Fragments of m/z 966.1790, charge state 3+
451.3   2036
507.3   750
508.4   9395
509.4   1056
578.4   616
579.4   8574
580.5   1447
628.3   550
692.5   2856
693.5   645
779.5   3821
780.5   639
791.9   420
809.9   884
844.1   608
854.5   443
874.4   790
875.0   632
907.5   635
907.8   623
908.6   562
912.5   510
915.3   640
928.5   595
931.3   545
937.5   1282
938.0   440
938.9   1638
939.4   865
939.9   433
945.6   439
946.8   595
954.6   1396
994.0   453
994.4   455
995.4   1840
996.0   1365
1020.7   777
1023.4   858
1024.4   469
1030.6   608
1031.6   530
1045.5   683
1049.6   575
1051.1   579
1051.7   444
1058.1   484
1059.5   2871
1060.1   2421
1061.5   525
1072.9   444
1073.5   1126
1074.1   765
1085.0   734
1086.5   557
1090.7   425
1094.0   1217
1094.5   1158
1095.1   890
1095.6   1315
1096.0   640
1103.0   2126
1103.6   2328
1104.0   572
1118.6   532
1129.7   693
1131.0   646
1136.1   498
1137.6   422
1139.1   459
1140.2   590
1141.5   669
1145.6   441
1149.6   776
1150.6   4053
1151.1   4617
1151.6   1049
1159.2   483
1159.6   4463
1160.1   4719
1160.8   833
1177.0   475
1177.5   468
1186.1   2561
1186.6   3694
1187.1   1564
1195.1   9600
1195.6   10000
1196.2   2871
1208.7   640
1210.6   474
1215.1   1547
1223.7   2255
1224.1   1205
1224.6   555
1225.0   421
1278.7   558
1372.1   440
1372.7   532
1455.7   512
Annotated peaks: 451.3 is y1, 508.4 is y2, 579.4 is y3, 692.5 is y4, 779.5 is y5, 1020.7 is y7, 1149.6 is y8, 1278.7 is y9, 937.5 is y11++, 1058.1 is y13++, 1023.4 is b9, 1455.7 is b10, 809.9 is b11++, 874.4 is b12++, 938.9 is b13++, 1059.5 is b15++, 1103.0 is b16++, 1159.6 is b17++, 1195.1 is b18++, 1223.7 is b19++, 1094.0 is b16-H2O++, 1150.6 is b17-H2O++, 1186.1 is b18-H2O++, 995.4 is b14++ or a9, 509.4 is y2 isotope, 580.5 is y3 isotope, 693.5 is y4 isotope, 780.5 is y5 isotope, 1024.4 is b9 isotope
Sequences that fit:
1) AEAESMYQIK(tmtpro)YEELQSLAGK(tmtpro) - high
PTMs: a TMTpro tag on K10 and a TMTpro tag on K20 | Formula: C116[13C]14H208N26[15N]4O41S | Cleavages seen: 11 of 19 | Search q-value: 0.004 | Source protein: Keratin, type II cytoskeletal 8 (KRT8, P05787) | Location: 276-295 | Species: Homo sapiens | Stretches of unproven order: A1-Y7, Q8-I9, L14-Q15

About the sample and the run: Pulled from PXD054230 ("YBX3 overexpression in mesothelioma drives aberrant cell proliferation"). The specimen is from Homo sapiens. Sample details: material: cultured cells; mixed conditions: mesothelioma patient-derived cell lines 7T, 8T, 13T and healthy primary control cells. Cleaved with trypsin. Instrument: Orbitrap Fusion Lumos, CID. Fragment tolerance: 0.5 m/z.